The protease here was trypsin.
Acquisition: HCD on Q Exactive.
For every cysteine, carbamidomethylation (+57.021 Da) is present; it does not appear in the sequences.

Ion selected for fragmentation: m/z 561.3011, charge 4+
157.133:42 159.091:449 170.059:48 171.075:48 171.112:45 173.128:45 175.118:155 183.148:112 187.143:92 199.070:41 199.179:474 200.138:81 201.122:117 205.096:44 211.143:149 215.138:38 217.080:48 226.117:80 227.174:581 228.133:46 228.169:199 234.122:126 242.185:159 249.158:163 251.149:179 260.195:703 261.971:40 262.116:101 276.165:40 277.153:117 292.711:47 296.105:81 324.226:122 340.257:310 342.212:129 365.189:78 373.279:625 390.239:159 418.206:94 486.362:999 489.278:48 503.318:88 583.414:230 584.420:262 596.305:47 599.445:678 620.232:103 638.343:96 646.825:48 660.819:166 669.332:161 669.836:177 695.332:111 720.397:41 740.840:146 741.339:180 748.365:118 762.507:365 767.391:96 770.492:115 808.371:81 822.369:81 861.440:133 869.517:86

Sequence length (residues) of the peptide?
19 residues in total.

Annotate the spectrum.
260.195 [y2 +LK], 373.279 [y3 +L], 187.143 [y3^2], 486.362 [y4 +I], 599.445 [y5 +I], 762.507 [y6 +Y], 228.169 [b2 +VK], 342.212 [b3 +N], 489.278 [b4 +F], 748.365 [b7 +SGD], 861.440 [b8 +I], 596.305 [b11^2 +KDS], 660.819 [b12^2 +E], 740.840 [b13^2 +C], 822.369 [b14^2 +Y], 242.185 [y2-18], 211.143 [b2-17], 199.070 [internal SE-18], 199.179 [internal II-28], 217.080 [internal SE], 227.174 [internal II], 234.122 [internal NF-28], 249.158 [internal YI-28], 262.116 [internal NF], 277.153 [internal YI], 340.257 [internal IIL], 390.239 [internal YII], 503.318 [internal YIIL], 741.339 [b13^2 iso1]

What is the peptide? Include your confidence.
  VKNFSGDIKDSECYIILLK	99%

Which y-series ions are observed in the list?
y2, y3, y4, y5 and y6.

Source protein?
Fimbrin (TRIADDRAFT_59479, B3S5U5, Trichoplax adhaerens), residues 288 to 306.